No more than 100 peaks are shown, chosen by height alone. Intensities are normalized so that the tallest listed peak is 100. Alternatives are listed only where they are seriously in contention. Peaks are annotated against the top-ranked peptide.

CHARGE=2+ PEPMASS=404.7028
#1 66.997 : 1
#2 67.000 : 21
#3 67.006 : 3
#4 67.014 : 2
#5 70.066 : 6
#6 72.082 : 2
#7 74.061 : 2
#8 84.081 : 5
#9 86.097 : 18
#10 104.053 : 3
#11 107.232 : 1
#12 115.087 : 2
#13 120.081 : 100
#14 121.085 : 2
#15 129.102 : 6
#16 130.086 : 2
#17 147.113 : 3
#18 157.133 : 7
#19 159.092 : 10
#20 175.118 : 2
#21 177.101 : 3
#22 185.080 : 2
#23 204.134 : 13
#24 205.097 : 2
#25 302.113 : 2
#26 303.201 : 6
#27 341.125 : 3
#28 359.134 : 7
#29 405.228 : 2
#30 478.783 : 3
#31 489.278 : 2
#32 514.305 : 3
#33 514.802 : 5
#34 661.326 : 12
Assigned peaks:
- 147.113: y1
- 204.134: y2
- 303.201: y3
- 489.278: y4
- 661.326: y6
- 205.097: b2
- 129.102: y1-H2O
- 130.086: y1-NH3
- 302.113: b3-H2O
- 177.101: a2
- 359.134: int(GDW)
- 72.082: immonium V
- 84.081: immonium K-NH3
- 120.081: immonium F
- 159.092: immonium W
- 121.085: immonium F 13C
Leading candidate: FGDWVGK
Conf.: confident, 99%
Not ruled out: none
PTMs: none; Molecular formula: C39H53N9O10; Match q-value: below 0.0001; Protein: Peptidase, M16 family (CCNA_02721, A0A0H3CCX1); Protein positions: 286-292; Species: Caulobacter vibrioides; Order taken from the database: none

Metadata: Sample from Caulobacter vibrioides. The sample: strain: NA1000 derivative; material: cells; extract: anti-FLAG co-immunoprecipitation after formaldehyde crosslinking. Protein digestion was performed with trypsin. Spectra were recorded on Q Exactive Plus using HCD fragmentation.